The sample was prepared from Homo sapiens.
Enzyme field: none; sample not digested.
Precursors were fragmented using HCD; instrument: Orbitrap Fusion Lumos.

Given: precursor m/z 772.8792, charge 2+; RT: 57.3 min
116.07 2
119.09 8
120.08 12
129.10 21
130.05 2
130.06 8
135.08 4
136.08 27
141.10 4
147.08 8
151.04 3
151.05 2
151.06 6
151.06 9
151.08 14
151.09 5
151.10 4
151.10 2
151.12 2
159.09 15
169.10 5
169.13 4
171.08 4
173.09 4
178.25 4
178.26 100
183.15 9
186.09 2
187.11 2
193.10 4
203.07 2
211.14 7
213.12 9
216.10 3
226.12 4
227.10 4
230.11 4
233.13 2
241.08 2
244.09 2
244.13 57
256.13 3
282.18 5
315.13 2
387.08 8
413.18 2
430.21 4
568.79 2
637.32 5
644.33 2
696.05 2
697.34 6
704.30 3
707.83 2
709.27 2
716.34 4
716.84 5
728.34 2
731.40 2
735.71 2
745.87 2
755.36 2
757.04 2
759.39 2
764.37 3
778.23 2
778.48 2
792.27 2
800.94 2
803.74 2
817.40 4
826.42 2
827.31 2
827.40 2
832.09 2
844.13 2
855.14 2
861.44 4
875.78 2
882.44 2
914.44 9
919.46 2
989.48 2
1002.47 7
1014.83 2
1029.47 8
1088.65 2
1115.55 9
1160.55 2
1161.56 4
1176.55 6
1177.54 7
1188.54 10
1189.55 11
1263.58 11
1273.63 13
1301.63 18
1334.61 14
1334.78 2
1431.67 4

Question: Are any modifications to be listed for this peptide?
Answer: No reportable modification.

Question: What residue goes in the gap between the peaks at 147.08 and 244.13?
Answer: The spacing comes out at 97.05. That corresponds to proline (P), residue mass 97.05.

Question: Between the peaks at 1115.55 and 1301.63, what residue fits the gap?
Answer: The gap amounts to 186.08; the matching residue is tryptophan (W) at residue mass 186.08.

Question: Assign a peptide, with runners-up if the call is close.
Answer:
* LPASFDAREQWPQ: 99%

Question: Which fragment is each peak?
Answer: 120.08 immonium F | 130.05 y1-NH3 | 147.08 y1 | 159.09 immonium W | 183.15 a2 | 211.14 b2 | 226.12 y2-H2O | 227.10 y2-NH3 | 244.13 y2 | 256.13 internal-PAS | 282.18 b3 | 413.18 y3-NH3 | 430.21 y3 | 716.34 y12++ | 716.84 y12++ 13C | 764.37 parent-NH3++ | 914.44 y7 | 1029.47 y8 | 1115.55 b10 | 1176.55 y9 | 1177.54 y9 13C | 1263.58 y10 | 1273.63 a11 | 1301.63 b11 | 1334.61 y11 | 1431.67 y12